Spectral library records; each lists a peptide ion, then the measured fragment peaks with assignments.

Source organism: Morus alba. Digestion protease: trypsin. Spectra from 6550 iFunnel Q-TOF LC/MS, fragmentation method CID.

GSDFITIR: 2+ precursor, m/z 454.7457
- 69.044 141
- 72.078 117
- 86.097 268 imm(L/I)
- 87.098 236
- 88.037 138
- 98.968 219
- 99.053 115
- 104.597 115
- 117.065 282 a2
- 120.078 110 imm(F)
- 127.046 111
- 140.068 505
- 143.079 144
- 175.083 171
- 175.114 215
- 177.105 157
- 184.037 386
- 185.044 233
- 199.126 285
- 212.203 108
- 235.109 466
- 235.741 96
- 240.639 251
- 242.074 467 b3-H2O
- 249.162 131
- 260.085 427 b3
- 263.098 570
- 288.201 165 y2
- 316.197 120 y5-H2O++
- 320.023 89
- 322.594 351
- 325.207 394 y5++
- 363.774 116
- 372.794 195
- 373.708 167 y6-H2O++
- 379.156 227
- 382.721 229 y6++
- 385.207 144
- 389.247 999 y3
- 396.003 122
- 407.147 185
- 419.317 133
- 426.237 114 y7++
- 431.222 169
- 440.530 149
- 445.733 962 precursor-H2O++
- 446.270 138
- 446.702 111
- 449.543 263
- 474.672 247
- 492.244 289 a5
- 502.330 969 y4
- 517.249 162
- 520.239 193 b5
- 542.276 98
- 543.285 104
- 543.491 103
- 649.402 177 y5
- 650.391 114
- 721.297 119
- 753.395 149
- 764.430 450 y6
- 809.305 96
- 855.419 100
Confidence: 0.99